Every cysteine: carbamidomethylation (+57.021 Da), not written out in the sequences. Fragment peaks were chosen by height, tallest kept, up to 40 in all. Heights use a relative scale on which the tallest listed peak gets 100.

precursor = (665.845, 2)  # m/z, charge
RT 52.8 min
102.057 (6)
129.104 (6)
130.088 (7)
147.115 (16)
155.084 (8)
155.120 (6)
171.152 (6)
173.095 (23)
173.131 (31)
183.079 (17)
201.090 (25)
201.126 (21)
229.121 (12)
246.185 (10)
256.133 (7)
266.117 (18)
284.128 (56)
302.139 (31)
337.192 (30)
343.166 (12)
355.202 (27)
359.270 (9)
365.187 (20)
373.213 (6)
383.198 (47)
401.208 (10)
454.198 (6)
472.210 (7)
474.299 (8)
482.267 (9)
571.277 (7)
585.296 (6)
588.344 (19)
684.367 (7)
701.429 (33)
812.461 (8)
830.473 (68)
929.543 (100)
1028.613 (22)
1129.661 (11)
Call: DNPTLSAWDAIK (prob. 60%)
Annotation: y1 = 147.12 | y1-NH3 = 130.09

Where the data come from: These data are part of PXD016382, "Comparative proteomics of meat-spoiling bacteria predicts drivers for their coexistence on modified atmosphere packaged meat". The digest was prepared with trypsin. Acquisition details: instrument Q Exactive HF-X, fragmentation HCD.